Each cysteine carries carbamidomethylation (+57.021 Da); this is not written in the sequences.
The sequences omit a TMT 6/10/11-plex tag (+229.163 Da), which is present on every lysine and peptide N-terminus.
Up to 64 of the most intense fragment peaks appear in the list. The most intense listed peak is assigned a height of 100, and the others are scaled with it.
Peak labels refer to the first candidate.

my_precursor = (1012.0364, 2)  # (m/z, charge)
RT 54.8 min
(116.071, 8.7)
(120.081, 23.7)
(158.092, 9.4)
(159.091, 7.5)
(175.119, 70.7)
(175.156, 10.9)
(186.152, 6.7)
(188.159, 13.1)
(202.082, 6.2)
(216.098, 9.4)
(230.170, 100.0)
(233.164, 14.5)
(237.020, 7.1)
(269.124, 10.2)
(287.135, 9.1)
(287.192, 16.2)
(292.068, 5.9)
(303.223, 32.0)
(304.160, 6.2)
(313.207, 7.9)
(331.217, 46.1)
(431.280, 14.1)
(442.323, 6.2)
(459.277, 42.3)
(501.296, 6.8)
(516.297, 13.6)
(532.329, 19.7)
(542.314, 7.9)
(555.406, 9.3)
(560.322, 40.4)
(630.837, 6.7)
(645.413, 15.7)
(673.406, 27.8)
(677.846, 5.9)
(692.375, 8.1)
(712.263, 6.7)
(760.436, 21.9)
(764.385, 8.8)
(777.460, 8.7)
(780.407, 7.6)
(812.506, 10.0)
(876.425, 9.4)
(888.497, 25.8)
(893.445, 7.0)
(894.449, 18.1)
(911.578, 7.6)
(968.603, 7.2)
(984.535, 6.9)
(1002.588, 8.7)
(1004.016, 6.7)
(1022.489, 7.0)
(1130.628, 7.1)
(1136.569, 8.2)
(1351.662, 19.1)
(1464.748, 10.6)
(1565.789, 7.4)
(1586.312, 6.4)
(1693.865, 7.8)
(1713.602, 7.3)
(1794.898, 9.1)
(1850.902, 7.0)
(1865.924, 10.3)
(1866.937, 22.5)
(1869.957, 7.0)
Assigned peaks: 175.119 y1; 304.160 y2; 692.375 y6; 893.445 y8; 1022.489 y9; 331.217 b1; 459.277 b2; 560.322 b3; 673.406 b4; 760.436 b5; 888.497 b6; 1130.628 b8; 158.092 y1-NH3; 287.135 y2-NH3; 876.425 y8-NH3; 542.314 b3-H2O; 303.223 a1; 431.280 a2; 532.329 a3; 645.413 a4; 202.082 NS internal; 216.098 SQ internal; 120.081 immonium F; 230.170 tag ion
Suggested sequence: TQTLSQLENSGAFIER [near certain, 99%]
Mods: only the fixed ones
Molecular formula: C84[13C]4H144N23[15N]O30
Precursor mass error: -0.1 ppm
Matched intensity: 60%
Observed mass: 2022.058 Da
Order not fixed by the main ion series: N9-S10, G11-I14

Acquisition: Digest: trypsin.